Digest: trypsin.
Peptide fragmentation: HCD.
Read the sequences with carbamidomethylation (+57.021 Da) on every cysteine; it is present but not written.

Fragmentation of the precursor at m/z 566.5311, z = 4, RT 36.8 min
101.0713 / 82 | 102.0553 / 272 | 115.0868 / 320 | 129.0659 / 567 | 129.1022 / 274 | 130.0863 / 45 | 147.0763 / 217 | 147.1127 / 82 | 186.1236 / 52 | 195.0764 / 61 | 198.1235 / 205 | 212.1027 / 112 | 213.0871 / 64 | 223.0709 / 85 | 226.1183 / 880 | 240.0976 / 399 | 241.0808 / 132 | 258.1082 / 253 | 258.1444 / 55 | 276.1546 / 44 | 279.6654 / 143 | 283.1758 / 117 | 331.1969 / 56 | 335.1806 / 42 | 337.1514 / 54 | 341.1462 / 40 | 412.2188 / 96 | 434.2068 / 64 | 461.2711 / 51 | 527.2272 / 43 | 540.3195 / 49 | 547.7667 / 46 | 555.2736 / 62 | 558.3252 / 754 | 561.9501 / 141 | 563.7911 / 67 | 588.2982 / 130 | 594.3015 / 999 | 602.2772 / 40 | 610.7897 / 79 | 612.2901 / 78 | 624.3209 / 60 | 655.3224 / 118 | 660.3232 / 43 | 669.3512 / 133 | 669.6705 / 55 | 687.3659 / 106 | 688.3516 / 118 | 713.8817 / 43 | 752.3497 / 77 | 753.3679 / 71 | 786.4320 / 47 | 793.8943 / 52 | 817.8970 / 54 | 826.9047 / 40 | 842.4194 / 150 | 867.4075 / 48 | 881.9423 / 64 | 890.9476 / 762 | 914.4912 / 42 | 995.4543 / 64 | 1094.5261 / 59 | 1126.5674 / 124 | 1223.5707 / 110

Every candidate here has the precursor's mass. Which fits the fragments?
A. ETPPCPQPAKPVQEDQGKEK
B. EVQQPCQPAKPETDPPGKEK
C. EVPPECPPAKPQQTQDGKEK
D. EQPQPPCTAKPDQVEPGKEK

It is D, EQPQPPCTAKPDQVEPGKEK. b and y ions matched in the spectrum: 3 for A, 5 for B, 3 for C and 17 for D.

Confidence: 0.99
Peak labels:
101.0713,imm(Q)
102.0553,a1
129.1022,y1-H2O
130.0863,y1-NH3
147.1127,y1
186.1236,GK internal
198.1235,QP-CO internal
213.0871,PD internal
226.1183,QP internal
240.0976,b2-H2O
241.0808,b2-NH3
258.1082,b2
258.1444,y2-H2O
276.1546,y2
279.6654,y5^2
283.1758,PGK internal
335.1806,y6-H2O^2
337.1514,b3-H2O
341.1462,PDQ internal
412.2188,AKPD internal
461.2711,y4
527.2272,PPCTA internal
540.3195,y5-H2O
555.2736,y10-NH3^2
558.3252,y5
561.9501,y15^3
563.7911,y10^2
594.3015,y16^3
655.3224,PPCTAK internal
687.3659,y6
713.8817,y13^2
786.4320,y7
793.8943,y14^2
842.4194,y15^2
881.9423,y16-H2O^2
890.9476,y16^2
914.4912,y8
1126.5674,y10